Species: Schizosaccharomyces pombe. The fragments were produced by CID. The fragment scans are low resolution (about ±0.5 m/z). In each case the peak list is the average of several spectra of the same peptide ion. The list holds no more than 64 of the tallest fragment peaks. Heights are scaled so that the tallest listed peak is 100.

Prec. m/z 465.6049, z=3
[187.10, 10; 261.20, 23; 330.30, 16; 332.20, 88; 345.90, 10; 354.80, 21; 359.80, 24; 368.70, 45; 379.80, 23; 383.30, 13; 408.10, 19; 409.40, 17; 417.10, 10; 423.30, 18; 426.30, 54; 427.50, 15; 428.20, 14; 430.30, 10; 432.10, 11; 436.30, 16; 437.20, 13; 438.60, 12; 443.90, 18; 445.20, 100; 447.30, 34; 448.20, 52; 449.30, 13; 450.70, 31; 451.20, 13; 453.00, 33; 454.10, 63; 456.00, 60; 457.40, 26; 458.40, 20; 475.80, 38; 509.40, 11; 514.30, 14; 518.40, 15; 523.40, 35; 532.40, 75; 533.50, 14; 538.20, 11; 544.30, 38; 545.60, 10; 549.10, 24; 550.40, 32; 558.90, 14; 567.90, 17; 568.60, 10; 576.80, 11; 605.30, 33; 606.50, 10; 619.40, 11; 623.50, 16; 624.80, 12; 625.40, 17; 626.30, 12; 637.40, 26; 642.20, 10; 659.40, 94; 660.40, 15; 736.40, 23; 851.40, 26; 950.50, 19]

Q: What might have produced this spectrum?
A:
* IHSVISVDVLANK (confidence 0.99)

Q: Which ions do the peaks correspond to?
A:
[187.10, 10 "none"; 261.20, 23 "y2"; 330.30, 16 "y6²⁺"; 332.20, 88 "y3"; 345.90, 10 "none"; 354.80, 21 "none"; 359.80, 24 "b7-H2O²⁺"; 368.70, 45 "b7²⁺"; 379.80, 23 "y7²⁺"; 383.30, 13 "none"; 408.10, 19 "none"; 409.40, 17 "none"; 417.10, 10 "none"; 423.30, 18 "y8²⁺"; 426.30, 54 "b8²⁺"; 427.50, 15 "none"; 428.20, 14 "y12³⁺ or y4-NH3"; 430.30, 10 "none"; 432.10, 11 "none"; 436.30, 16 "none"; 437.20, 13 "none"; 438.60, 12 "none"; 443.90, 18 "none"; 445.20, 100 "y4"; 447.30, 34 "none"; 448.20, 52 "none"; 449.30, 13 "none"; 450.70, 31 "none"; 451.20, 13 "none"; 453.00, 33 "none"; 454.10, 63 "none"; 456.00, 60 "none"; 457.40, 26 "none"; 458.40, 20 "none"; 475.80, 38 "b9²⁺"; 509.40, 11 "none"; 514.30, 14 "none"; 518.40, 15 "none"; 523.40, 35 "b10-H2O²⁺"; 532.40, 75 "b10²⁺"; 533.50, 14 "none"; 538.20, 11 "none"; 544.30, 38 "y5"; 545.60, 10 "none"; 549.10, 24 "none"; 550.40, 32 "b5"; 558.90, 14 "b11-H2O²⁺"; 567.90, 17 "b11²⁺"; 568.60, 10 "none"; 576.80, 11 "none"; 605.30, 33 "none"; 606.50, 10 "none"; 619.40, 11 "b6-H2O"; 623.50, 16 "none"; 624.80, 12 "b12²⁺"; 625.40, 17 "none"; 626.30, 12 "none"; 637.40, 26 "b6"; 642.20, 10 "none"; 659.40, 94 "y6"; 660.40, 15 "y6 13C"; 736.40, 23 "b7"; 851.40, 26 "b8"; 950.50, 19 "b9"]

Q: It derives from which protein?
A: Eukaryotic translation initiation factor 3 subunit E (int6, O94513), residues 367 to 379.

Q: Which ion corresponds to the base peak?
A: m/z 445.20 is labelled y4, which refers to the last 4 residues (LANK), charge 1+.